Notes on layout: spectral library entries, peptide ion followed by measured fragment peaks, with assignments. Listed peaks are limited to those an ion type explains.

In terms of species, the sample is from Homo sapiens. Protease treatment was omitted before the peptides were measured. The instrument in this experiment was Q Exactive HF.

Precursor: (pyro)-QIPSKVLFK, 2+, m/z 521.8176
120.08:107 Imm-F
129.10:385 y1-H2O
130.09:24 y1-NH3
147.11:54 y1
197.13:111 a2
294.18:48 y2
313.19:32 int(PSK)
407.27:29 y3
506.34:30 y4
525.34:36 int(PSKVL)
634.43:36 y5
636.37:29 b6
672.41:77 int(PSKVLF)
721.46:105 y6
749.46:25 b7
800.50:57 y7-H2O
818.52:999 y7
1042.63:797 prec
Probability correct: 99%

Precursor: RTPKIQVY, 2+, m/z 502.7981
182.08:22 y1
258.16:14 b2
281.15:31 y2
391.20:13 y3-H2O
483.31:33 b4
568.40:16 a5
578.38:44 b5-H2O
596.39:54 b5
707.42:32 b6-NH3
724.45:131 b6
795.53:261 a7
805.51:38 b7-H2O
806.49:27 b7-NH3
823.52:183 b7
1004.59:999 prec
Probability correct: 99%

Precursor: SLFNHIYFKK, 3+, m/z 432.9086
110.07:103 Imm-H
120.08:199 Imm-F
129.10:605 y1-H2O
130.09:95 y1-NH3
147.11:165 y1
173.13:999 a2
201.12:103 b2
252.11:46 int(NH)
275.21:75 y2
276.17:43 int(FK)
399.18:220 int(FNH)
422.28:65 y3
512.26:129 int(LFNH)
585.34:202 y4
698.43:198 y5
835.48:481 y6
932.50:66 y7-NH3
949.53:253 y7
1079.57:154 y8-NH3
1096.60:763 y8
1209.68:89 y9
Probability correct: 99%